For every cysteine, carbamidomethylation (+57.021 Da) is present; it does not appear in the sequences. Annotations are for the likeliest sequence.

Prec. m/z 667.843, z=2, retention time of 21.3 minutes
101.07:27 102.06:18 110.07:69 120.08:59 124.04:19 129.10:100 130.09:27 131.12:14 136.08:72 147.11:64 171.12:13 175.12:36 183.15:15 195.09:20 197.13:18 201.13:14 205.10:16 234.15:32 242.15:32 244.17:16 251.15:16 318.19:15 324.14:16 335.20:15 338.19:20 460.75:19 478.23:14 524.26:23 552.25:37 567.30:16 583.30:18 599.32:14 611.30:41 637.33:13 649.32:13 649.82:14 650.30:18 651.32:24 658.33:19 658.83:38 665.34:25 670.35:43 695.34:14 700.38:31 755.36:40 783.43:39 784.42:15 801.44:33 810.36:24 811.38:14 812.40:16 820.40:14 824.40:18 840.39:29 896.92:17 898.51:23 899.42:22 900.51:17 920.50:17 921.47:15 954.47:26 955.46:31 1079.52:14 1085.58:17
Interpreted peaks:
m/z 147.11: y1
m/z 234.15: y2
m/z 335.20: y3
m/z 670.35: y6
m/z 783.43: y7
m/z 920.50: y8
m/z 460.75: y8++
m/z 611.30: y11++
m/z 171.12: b2
m/z 552.25: b5
m/z 665.34: b6
m/z 899.42: b8
m/z 129.10: y1-H2O
m/z 130.09: y1-NH3
m/z 658.83: parent-H2O++
m/z 102.06: imm E
m/z 110.07: imm H
m/z 120.08: imm F
Likeliest peptide: IGDEHISFTTSK
Chance of being right: 0.99
PTMs: none; Formula: C58H91N15O21; Matched intensity: 41%; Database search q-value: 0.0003; Measured neutral mass: 1333.671 Da

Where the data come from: Species: Homo sapiens. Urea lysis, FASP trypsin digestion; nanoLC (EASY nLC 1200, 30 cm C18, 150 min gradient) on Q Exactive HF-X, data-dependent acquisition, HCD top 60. The sample: strain: HK-2; material: cells; treatment: sodium oxalate. Protein cleavage by trypsin. The fragments were produced by HCD.